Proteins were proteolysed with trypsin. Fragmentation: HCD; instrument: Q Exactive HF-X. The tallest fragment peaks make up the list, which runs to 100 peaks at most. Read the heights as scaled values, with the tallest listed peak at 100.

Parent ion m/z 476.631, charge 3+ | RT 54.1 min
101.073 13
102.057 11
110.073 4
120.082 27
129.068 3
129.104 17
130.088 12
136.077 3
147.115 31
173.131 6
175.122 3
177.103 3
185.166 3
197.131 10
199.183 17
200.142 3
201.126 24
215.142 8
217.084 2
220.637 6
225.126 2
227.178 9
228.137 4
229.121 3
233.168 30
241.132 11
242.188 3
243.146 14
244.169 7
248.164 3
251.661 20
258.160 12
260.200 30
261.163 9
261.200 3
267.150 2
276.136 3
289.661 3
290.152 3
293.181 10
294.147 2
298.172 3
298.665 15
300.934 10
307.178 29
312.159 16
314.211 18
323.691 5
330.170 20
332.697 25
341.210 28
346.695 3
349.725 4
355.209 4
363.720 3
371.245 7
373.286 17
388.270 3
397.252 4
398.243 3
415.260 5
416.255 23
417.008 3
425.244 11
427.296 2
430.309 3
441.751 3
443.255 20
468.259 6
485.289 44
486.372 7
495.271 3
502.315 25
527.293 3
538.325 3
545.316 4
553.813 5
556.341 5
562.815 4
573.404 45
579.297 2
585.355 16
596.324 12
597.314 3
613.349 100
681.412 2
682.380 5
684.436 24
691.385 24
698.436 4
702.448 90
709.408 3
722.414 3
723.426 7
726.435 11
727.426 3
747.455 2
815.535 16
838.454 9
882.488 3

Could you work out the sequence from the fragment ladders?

The neutral mass calculated from the precursor m/z 476.631 and charge 3+ is 1426.871 Da.

The y ions, taken from the C-terminus, build up from water plus a proton (19.018):
y1 147.115: +128.097 = K
y2 260.200: +113.085 = L/I
y3 373.286: +113.086 = L/I
y4 486.372: +113.086 = L/I
y5 573.404: +87.032 = S
y6 702.448: +129.044 = E
y7 815.535: +113.087 = L/I
Last y ion to whole peptide (MH+): 612.34 = a stretch that the mass alone does not identify

b fragments, read from the N-terminus, starting with one proton (1.007):
b2 258.160: +257.153 = possibly E + K, or R + T (order not shown)
b3 371.245: +113.085 = L/I
b4 485.289: +114.044 = N
b5 613.349: +128.060 = Q
b6 726.435: +113.086 = L/I

Reading, N- to C-terminus: <gap 257.153>LNQLESLLLK (unresolved stretches are given as masses). Read L as L or I.

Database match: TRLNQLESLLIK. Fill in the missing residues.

257.153 Da is TR, whose residues add up to 257.149.
Total: 1426.851 Da calculated, 1426.871 Da from the precursor.

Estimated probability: 99%
Fragment matches: 147.115 y1, 260.200 y2, 373.286 y3, 486.372 y4, 573.404 y5, 702.448 y6, 815.535 y7, 258.160 b2, 371.245 b3, 485.289 b4, 243.146 b4++, 613.349 b5, 307.178 b5++, 726.435 b6, 363.720 b6++, 129.104 y1-H2O, 130.088 y1-NH3, 242.188 y2-H2O, 684.436 y6-H2O, 241.132 b2-NH3, 468.259 b4-NH3, 596.324 b5-NH3, 298.172 b5-H2O++, 298.665 b5-NH3++, 709.408 b6-NH3, 355.209 b6-NH3++, 838.454 b7-NH3, 585.355 a5, 698.436 a6, 173.131 int. SL-CO, 199.183 int. LL-CO, 200.142 int. LN-CO, 201.126 int. SL, 217.084 int. ES, 227.178 int. LL, 228.137 int. LN, 312.159 int. LES-H2O, 314.211 int. SLL, 330.170 int. LES, 427.296 int. SLLI, 443.255 int. LESL, 101.073 imm Q, 102.057 imm E